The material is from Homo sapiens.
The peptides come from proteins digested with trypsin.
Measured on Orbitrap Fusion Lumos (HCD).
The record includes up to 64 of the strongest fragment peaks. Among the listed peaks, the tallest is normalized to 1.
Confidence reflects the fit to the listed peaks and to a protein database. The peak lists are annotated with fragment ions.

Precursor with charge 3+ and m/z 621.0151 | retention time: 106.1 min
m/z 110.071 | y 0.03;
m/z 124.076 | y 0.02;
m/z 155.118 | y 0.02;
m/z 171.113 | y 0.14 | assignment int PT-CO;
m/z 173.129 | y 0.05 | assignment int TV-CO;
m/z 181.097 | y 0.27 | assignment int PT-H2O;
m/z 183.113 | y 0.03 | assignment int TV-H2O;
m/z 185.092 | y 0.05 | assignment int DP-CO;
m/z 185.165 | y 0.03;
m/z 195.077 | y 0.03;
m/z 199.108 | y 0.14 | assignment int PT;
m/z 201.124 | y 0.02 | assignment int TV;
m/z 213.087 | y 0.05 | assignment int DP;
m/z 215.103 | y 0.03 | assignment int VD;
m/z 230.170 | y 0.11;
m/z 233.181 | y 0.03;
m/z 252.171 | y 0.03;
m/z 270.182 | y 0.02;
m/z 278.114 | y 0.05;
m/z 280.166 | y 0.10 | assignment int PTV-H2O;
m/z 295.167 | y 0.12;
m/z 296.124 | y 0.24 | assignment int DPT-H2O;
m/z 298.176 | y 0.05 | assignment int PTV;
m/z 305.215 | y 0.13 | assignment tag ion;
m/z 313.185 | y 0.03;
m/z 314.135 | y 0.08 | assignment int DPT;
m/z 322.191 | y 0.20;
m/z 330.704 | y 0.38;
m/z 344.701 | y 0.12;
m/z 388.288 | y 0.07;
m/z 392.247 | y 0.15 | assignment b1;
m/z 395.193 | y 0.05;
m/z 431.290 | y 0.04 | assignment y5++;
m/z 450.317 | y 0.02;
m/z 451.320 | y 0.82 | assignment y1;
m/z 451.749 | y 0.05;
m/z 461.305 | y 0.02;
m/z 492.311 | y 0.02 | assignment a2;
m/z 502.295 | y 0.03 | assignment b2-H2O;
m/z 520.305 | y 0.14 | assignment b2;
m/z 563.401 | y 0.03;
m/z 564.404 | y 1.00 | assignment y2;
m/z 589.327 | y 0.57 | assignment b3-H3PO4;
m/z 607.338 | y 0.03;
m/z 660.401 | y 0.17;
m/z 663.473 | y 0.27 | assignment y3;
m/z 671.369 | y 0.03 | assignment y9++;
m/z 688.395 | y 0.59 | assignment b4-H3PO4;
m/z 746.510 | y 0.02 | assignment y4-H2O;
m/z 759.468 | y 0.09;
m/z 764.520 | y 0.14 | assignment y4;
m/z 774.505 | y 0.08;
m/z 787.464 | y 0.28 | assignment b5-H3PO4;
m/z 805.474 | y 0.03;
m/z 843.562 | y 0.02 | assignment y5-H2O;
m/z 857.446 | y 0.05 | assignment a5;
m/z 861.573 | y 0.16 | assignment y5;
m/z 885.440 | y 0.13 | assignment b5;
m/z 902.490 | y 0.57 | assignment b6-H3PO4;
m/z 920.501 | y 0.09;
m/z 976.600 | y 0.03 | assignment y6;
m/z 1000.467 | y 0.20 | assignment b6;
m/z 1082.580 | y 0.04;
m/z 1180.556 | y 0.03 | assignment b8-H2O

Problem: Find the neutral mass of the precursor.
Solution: Mass (neutral) 1860.023 Da, computed as (m/z − 1.00728) × 3.

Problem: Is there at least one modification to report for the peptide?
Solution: Yes. Modification(s): a TMTpro tag on the N-terminus, phosphorylation on S3 and a TMTpro tag on K11.

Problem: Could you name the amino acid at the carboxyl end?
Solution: Lysine, symbol K.

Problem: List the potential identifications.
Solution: [+304.2071]-SQS[+79.9663]VVDPTVLK[+304.2071] [0.99]